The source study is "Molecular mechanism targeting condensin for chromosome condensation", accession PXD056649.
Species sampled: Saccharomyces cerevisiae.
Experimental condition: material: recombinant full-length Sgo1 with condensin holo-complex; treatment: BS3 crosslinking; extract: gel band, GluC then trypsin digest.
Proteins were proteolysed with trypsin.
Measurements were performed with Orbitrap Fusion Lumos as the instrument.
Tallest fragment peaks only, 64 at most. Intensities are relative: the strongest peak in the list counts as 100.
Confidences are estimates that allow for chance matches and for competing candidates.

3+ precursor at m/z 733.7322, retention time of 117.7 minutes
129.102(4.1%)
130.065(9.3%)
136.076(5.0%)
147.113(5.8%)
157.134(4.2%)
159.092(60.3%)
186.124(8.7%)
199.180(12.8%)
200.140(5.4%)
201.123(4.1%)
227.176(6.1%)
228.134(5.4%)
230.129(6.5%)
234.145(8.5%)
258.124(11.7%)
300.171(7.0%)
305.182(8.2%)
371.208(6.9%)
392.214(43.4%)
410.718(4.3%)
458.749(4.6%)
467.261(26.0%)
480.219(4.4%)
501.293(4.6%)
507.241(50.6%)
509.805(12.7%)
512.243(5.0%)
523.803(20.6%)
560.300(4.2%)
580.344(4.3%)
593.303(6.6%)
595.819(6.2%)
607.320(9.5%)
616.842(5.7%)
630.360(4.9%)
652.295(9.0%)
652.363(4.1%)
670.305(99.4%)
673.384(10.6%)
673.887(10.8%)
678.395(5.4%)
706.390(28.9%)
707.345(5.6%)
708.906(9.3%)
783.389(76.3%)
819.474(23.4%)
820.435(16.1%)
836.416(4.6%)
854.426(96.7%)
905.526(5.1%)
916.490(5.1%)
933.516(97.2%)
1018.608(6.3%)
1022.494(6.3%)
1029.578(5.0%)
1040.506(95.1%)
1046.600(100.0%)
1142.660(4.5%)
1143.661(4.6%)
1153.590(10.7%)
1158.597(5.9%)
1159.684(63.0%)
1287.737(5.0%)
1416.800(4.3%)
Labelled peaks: y1 +K 147.11, y2 +S 234.15, y3 +A 305.18, y4 +S 392.21, y5 +N(deam) 507.24, y6 +Y 670.31, y7 +I 783.39, y8 +A 854.43, y9 +W 1040.51, y10 +L 1153.59, b2 +LI 227.18, b5 +DQH 607.32, b6 +V 706.39, b7 +I 819.47, b8 +N 933.52, b8++ 467.26, b9 +I 1046.60, b9++ 523.80, b10 +L 1159.68, b10++ 580.34, b11++ +W 673.38, b12 +A 1416.80, b12++ 708.91, y1-H2O 129.10, y6-H2O 652.30, y8-H2O 836.42, y9-H2O 1022.49, y9-NH3++ 512.24, b8-NH3 916.49, b8-NH3++ 458.75, b9-NH3 1029.58, b10-NH3 1142.66, a2 199.18, a6 678.40, a8 905.53, a9 1018.61, IN-CO internal 200.14, IN internal 228.13, WA-CO internal 230.13, WA internal 258.12, LW internal 300.17, LWA internal 371.21, DQHV internal 480.22, immonium Y 136.08, immonium W 159.09, b11++ isotope 673.89, b10-NH3 isotope 1143.66
Rank 1: LIDQHVINILWAIYN(deam)SASK
Match confidence: 0.99
PTMs: deamidation on N15; Formula: C102H159N25O29; Intensity explained: 91%; Cleavages seen: 15 of 18; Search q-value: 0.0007; Taxon: Saccharomyces cerevisiae; Precursor neutral mass: 2198.175 Da; Residues whose order the peaks leave open: D3-H5